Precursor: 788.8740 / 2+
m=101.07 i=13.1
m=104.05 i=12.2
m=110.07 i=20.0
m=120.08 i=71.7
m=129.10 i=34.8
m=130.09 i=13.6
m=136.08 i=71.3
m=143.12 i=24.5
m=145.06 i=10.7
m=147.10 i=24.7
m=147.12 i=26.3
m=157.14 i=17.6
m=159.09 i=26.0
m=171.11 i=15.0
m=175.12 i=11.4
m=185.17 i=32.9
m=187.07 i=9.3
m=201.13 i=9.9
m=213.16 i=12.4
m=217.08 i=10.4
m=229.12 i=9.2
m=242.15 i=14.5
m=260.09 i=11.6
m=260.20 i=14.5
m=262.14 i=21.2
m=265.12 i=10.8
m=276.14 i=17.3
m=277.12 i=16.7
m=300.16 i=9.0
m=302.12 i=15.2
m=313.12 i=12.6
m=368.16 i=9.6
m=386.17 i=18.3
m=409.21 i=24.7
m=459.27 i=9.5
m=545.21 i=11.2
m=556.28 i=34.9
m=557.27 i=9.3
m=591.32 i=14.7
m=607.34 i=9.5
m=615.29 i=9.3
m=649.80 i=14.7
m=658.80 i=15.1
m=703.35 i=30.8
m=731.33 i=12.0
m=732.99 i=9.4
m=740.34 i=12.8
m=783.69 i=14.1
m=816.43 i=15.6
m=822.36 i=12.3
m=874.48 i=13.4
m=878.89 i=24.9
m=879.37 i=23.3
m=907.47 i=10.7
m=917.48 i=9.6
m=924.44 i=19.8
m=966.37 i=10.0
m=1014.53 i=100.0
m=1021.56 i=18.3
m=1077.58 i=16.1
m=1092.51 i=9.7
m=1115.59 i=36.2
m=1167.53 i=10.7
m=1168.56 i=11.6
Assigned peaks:
mz,ion
104.05,immonium M
120.08,immonium F
129.10,y1-H2O
130.09,y1-NH3
147.12,y1
187.07,b2
260.09,internal N[Deamidated]GS
262.14,y2
300.16,internal TPT
313.12,b4-H2O
409.21,y3
545.21,b6-H2O
556.28,y4
703.35,y5
816.43,y6
917.48,y7
1014.53,y8
1115.59,y9
1168.56,b11
Peptide: AN[Deamidated]GSMTPTLFFFDK
Probability correct: 0.98
Modified residues: deamidation on N2; Chemical formula: C73H105N15O22S; Calculated mass: 1575.7279 Da; Precursor mass error: +3.5 ppm; Matched intensity: 41%; Backbone bonds with an ion: 10 of 13; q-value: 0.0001; Protein: Probable transcriptional regulatory protein HAH1 (YGR021W, P53212); Observed mass: 1575.733 Da; Stretches of unproven order: A1-N2, G3-M5

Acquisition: Taxonomy: Saccharomyces cerevisiae. Digestion of the proteins employed trypsin. The peptide ions were fragmented by HCD.